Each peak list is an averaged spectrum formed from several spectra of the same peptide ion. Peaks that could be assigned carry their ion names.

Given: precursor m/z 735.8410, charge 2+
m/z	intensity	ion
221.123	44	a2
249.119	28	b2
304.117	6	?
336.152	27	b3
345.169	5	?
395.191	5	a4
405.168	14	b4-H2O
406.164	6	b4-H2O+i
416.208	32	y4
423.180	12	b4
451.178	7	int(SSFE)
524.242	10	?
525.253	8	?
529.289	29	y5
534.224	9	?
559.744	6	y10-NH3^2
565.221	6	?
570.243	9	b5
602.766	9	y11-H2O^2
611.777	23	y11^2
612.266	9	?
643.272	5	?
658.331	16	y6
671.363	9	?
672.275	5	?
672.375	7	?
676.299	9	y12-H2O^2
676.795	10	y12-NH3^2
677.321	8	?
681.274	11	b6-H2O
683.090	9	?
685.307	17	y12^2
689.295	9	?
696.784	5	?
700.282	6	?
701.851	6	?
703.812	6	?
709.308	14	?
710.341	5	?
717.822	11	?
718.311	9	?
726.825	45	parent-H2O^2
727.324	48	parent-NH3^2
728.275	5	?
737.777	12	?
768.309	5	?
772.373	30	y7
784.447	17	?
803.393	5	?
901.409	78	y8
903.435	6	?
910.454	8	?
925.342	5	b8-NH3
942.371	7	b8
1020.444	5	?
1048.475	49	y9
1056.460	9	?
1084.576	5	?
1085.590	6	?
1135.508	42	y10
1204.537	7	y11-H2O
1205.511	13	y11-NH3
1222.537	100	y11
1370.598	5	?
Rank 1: TFSSFENELGPDK (prob. 0.99)
Share of listed intensity explained: 74%
Bond coverage: 9 of 12
Order not shown by the fragments: G10-K13

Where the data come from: Sample origin: Zea mays. Acquired with CID fragmentation.